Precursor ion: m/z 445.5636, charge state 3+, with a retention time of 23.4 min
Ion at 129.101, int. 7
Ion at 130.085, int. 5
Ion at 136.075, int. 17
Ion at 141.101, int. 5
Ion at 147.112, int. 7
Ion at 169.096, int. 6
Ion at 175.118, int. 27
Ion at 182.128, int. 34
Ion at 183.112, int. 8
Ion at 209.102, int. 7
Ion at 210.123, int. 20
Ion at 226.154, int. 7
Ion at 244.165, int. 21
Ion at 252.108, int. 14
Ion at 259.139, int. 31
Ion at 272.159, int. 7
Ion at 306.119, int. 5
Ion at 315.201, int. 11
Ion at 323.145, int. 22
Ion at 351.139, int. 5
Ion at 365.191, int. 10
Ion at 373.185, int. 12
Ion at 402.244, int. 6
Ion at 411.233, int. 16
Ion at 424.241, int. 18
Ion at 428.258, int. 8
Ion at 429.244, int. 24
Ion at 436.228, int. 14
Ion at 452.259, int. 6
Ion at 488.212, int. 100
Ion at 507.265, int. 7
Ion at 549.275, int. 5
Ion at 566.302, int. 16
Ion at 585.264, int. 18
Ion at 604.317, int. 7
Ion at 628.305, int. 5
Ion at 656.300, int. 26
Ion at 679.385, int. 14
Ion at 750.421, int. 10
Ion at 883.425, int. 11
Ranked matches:
1) KYYSLNHNAPK [0.95]
Modified residues: none
Precursor mass error: -6.7 ppm
Protein: Threonine synthase (Fjoh_2573, A5FGS5)
Protein's organism: Flavobacterium johnsoniae
Measured neutral mass: 1333.669 Da
Ions assigned:
Ion at 129.101, int. 7 y1-18
Ion at 130.085, int. 5 y1-17
Ion at 136.075, int. 17 imm Y
Ion at 141.101, int. 5 none
Ion at 147.112, int. 7 y1
Ion at 169.096, int. 6 none
Ion at 175.118, int. 27 none
Ion at 182.128, int. 34 none
Ion at 183.112, int. 8 none
Ion at 209.102, int. 7 none
Ion at 210.123, int. 20 none
Ion at 226.154, int. 7 y2-18
Ion at 244.165, int. 21 y2
Ion at 252.108, int. 14 none
Ion at 259.139, int. 31 none
Ion at 272.159, int. 7 none
Ion at 306.119, int. 5 none
Ion at 315.201, int. 11 y3
Ion at 323.145, int. 22 none
Ion at 351.139, int. 5 none
Ion at 365.191, int. 10 none
Ion at 373.185, int. 12 none
Ion at 402.244, int. 6 none
Ion at 411.233, int. 16 y4-18
Ion at 424.241, int. 18 none
Ion at 428.258, int. 8 none
Ion at 429.244, int. 24 y4
Ion at 436.228, int. 14 none
Ion at 452.259, int. 6 none
Ion at 488.212, int. 100 none
Ion at 507.265, int. 7 none
Ion at 549.275, int. 5 y5-17
Ion at 566.302, int. 16 y5
Ion at 585.264, int. 18 none
Ion at 604.317, int. 7 none
Ion at 628.305, int. 5 none
Ion at 656.300, int. 26 none
Ion at 679.385, int. 14 none
Ion at 750.421, int. 10 none
Ion at 883.425, int. 11 none

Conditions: organism=Flavobacterium johnsoniae UW101. Recorded for this sample: strain: UW101; material: soluble fraction; extract: SDS-PAGE gel bands, trypsin digest. Proteolysis: trypsin. The data come from Orbitrap Fusion Lumos.